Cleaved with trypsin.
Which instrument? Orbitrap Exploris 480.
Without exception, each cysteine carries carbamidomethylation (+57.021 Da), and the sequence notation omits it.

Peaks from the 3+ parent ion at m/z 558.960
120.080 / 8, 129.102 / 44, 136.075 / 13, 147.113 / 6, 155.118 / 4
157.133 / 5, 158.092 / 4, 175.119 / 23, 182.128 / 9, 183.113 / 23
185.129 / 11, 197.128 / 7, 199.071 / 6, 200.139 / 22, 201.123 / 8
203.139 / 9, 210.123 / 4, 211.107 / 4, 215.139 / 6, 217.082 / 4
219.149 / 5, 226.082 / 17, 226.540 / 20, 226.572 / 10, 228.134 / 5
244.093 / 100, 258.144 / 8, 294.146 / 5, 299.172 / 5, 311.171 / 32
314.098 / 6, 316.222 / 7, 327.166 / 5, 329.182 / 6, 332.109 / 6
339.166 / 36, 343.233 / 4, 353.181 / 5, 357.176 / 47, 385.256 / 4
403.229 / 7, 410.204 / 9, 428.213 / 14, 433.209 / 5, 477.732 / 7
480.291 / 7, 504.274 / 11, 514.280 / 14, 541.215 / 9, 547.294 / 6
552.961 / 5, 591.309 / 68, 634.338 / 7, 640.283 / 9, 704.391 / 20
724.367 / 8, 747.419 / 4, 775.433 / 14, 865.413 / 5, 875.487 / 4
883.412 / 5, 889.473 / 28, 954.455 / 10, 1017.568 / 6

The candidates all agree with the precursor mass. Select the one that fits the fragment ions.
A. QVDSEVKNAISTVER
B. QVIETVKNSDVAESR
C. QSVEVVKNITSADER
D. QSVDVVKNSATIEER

QVDSEVKNAISTVER, labeled A. Matched b and y ions per candidate: 10 for A, 3 for B, 1 for C and 2 for D.

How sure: 99%
Fragment assignments: 175.119 y1, 403.229 y3, 504.274 y4, 591.309 y5, 704.391 y6, 775.433 y7, 889.473 y8, 1017.568 y9, 724.367 y13++, 228.134 b2, 158.092 y1-NH3, 210.123 b2-H2O, 211.107 b2-NH3, 883.412 b8-NH3, 954.455 b9-NH3, 477.732 b9-NH3++, 200.139 a2, 552.961 precursor-H2O+++, 299.172 NAI internal, 314.098 DSE-H2O internal, 332.109 DSE internal